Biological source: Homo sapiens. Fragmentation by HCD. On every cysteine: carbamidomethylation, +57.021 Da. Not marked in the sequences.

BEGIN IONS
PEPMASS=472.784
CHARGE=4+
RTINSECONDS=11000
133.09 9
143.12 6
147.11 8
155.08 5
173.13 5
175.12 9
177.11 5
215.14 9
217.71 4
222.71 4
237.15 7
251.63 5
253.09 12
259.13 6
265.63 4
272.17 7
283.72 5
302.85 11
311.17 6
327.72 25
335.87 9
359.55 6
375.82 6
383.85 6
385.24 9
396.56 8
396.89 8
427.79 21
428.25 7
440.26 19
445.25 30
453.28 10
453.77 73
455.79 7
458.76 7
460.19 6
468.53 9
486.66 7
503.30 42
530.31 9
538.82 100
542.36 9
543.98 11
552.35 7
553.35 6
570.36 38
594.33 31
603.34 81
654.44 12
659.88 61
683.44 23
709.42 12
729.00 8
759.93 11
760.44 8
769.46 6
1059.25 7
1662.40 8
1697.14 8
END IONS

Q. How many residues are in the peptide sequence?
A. Residue count: 16.

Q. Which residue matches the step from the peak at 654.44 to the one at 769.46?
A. Here the gap is 115.02, a match for aspartate (D) with its residue mass of 115.03.

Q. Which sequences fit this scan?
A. KLQTVLEAVHDLLRPR
Reliability: 99%

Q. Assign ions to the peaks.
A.
ion	m/z
y9²⁺	538.82
y10²⁺	603.34
y7²⁺	453.77
y11²⁺	659.88
y8²⁺	503.30
b5	570.36
y10-H2O²⁺	594.33
y7-NH3²⁺	445.25
y5²⁺	327.72
b6	683.44
y11³⁺	440.26
y12²⁺	709.42
internal-HD	253.09
y5	654.44
y7³⁺	302.85
y13²⁺	759.93
b4-H2O	453.28
y1	175.12
parent-NH3⁴⁺	468.53
a5	542.36
y6²⁺	385.24
y8³⁺	335.87
y9-NH3²⁺	530.31
b5-H2O	552.35
y2	272.17
y6	769.46
y9³⁺	359.55
b3-NH3²⁺	177.11

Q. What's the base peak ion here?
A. m/z 538.82 represents y9²⁺, namely the last 9 residues (AVHDLLRPR), charge 2+.